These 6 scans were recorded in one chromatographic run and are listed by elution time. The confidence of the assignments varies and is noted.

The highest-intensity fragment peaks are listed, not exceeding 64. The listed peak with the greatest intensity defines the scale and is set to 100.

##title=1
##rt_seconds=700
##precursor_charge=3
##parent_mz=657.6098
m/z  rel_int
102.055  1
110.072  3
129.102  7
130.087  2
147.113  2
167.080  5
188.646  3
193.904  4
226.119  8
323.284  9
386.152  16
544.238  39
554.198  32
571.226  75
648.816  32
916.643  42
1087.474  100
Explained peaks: y1 +K at 147.113; y9 at 1087.474; y9(2+) at 544.238; b2 +PQ at 226.119; b3 +C(cam) at 386.152; b5 +AN at 571.226; y1-H2O at 129.102; y1-NH3 at 130.087; b5-NH3 at 554.198; Imm-E at 102.055; Imm-H at 110.072
First choice: PQC(cam)ANPSEPC(cam)C(cam)SADLHK
Confidence in the match: 90%
Formula: C78H123N25O29S3

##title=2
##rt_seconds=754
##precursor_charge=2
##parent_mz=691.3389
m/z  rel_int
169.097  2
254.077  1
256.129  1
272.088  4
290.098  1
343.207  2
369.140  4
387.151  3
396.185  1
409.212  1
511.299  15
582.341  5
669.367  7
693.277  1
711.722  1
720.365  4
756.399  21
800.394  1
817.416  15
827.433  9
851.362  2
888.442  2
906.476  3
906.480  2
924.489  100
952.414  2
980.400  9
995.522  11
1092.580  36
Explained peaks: y3 +PAR at 343.207; y5 +PA at 511.299; y6 +A at 582.341; y7 +S at 669.367; y8 +S at 756.399; y9 +A at 827.433; y10 +P at 924.489; y11 +A at 995.522; y12 +P at 1092.580; b3 +(fo)-SSS at 290.098; b4 +P at 387.151; y10-H2O at 906.480; b3-H2O at 272.088; b4-H2O at 369.140; int. PA at 169.097; int. SPA at 256.129
First choice: (fo)-SSSPAPASSAPAPAR
Confidence in the match: 85%
Runners-up: none of these (prob. 15%)
Formula: C57H92N18O22

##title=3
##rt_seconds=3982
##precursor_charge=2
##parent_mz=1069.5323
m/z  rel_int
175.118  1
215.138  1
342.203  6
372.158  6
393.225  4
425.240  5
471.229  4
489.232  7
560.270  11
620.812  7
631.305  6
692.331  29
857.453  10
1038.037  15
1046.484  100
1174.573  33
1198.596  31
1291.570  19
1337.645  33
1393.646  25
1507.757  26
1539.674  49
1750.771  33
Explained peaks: y1 +R at 175.118; y3 +FA at 393.225; y6 +SPD at 692.331; y10 at 1046.484; y11 +K at 1174.573; y12 +Y at 1337.645; y14 +GL at 1507.757; b3 +(fo)-TVL at 342.203; b4 +M(ox) at 489.232; b5 +A at 560.270; b6 +A at 631.305; b4-CH4SO at 425.240; b4-H2O at 471.229
First choice: (fo)-TVLM(ox)AAGLYKPAADSPDFAR
Confidence in the match: 85%
Runners-up: none of these (prob. 15%)
Formula: C95H148N24O30S

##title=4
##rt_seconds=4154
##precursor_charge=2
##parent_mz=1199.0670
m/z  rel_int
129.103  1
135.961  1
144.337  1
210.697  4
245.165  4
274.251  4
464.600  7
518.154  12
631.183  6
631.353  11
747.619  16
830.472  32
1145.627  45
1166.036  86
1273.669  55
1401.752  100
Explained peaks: y8 at 830.472; y11 +SVE at 1145.627; y12 +Q at 1273.669; y13 +K at 1401.752
First choice: Q(deam)GMSDEEAFKQSVESITGPISR
Confidence in the match: 45%
Runners-up: QGMSDEEAFKQSVESITGPISR with an M+1 precursor (prob. 10%); none of these (prob. 45%)

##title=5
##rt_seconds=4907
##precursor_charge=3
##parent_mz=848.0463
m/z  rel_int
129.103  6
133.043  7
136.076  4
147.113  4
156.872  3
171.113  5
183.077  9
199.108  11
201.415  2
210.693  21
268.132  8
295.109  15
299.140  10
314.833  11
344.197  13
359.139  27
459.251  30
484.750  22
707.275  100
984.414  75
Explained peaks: y1 +K at 147.113; b2 +(fo)-GL at 199.108; b3 +C(cam) at 359.139; y1-H2O at 129.103; a2 at 171.113; Imm-C(cam) at 133.043
First choice: (fo)-GLC(cam)SNFLC(cam)DATPGTEISMTGPTGK
Confidence in the match: 40%
Runners-up: none of these (prob. 60%)

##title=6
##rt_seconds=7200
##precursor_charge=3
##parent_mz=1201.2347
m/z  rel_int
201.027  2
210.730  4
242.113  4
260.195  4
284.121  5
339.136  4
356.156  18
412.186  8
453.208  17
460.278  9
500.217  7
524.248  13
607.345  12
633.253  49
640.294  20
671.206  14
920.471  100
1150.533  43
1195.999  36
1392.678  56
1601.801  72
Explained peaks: y2 +LK at 260.195; y4 +AE at 460.278; y5 +F at 607.345; y8 +PDT at 920.471; y10 +DD at 1150.533; y15 at 1601.801; b2 +(fo)-VN at 242.113; b4 +GG at 356.156; b5 +P at 453.208; b6 +A at 524.248; int. PGE at 284.121; int. PAGEG at 412.186; int. PGESFD at 633.253
First choice: (fo)-VNGGPAGEGLDPLYPGESFDPLGLADDPDTFAELK
Confidence in the match: 40%
Runners-up: none of these (prob. 60%)

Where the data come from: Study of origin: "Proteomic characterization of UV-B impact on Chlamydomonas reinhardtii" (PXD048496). The sample derives from Chlamydomonas reinhardtii. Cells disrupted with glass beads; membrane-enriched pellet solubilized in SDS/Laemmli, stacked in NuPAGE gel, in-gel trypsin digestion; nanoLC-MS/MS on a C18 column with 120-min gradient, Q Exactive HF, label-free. Cleaved with trypsin. The data come from Q Exactive HF.